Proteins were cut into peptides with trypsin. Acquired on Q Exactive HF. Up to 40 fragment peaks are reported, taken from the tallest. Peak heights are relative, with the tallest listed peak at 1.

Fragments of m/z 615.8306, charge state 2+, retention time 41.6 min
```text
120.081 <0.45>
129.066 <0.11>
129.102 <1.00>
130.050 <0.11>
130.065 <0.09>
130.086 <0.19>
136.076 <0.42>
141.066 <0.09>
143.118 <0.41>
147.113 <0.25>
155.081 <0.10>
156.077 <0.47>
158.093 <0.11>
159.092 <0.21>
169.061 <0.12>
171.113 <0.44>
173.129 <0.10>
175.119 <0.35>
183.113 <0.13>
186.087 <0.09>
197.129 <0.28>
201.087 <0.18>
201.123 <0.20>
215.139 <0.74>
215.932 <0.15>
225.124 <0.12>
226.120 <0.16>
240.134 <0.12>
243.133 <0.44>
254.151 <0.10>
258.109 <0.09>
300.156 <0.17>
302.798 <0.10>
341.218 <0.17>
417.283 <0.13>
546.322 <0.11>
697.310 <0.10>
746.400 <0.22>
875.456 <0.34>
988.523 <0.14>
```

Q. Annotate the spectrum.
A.
147.11 y(1)+ +K
417.28 y(4)+ +KAA
546.32 y(5)+ +E
746.40 y(7)+ +EA
875.46 y(8)+ +E
988.52 y(9)+ +L
243.13 b(2)+ +EL
129.10 y(1)-H2O+
130.09 y(1)-NH3+
201.12 y(2)-NH3+
225.12 b(2)-H2O+
215.14 a(2)+

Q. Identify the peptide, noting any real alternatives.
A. ELLEEAEKAAK
ID confidence: 99%